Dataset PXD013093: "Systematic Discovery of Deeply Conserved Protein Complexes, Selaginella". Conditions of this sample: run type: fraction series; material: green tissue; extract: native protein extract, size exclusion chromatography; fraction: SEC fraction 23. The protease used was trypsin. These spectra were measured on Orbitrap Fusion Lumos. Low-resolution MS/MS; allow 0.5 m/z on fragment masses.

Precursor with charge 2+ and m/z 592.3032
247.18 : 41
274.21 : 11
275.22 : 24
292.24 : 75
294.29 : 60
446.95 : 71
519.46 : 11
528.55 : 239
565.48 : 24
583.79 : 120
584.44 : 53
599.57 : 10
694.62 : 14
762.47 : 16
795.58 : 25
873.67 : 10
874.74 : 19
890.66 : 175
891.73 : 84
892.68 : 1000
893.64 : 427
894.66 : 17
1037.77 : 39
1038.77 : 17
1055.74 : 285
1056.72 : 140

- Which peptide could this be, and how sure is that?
  * KYPTEAAEFK | 99%

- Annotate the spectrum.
  y8 (892.68); y8 13C (893.64); y9 (1055.74); y9²⁺ (528.55); b8 (890.66); y9 13C (1056.72); p-H2O²⁺ (583.79); b8 13C (891.73); b2 (292.24); y8²⁺ (446.95); y2 (294.29); y7 (795.58); y5 (565.48); b2-NH3 (275.22)

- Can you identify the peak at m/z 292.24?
  m/z: 292.24 | Ion: b2 | Description: the first 2 residues (KY), charge 1+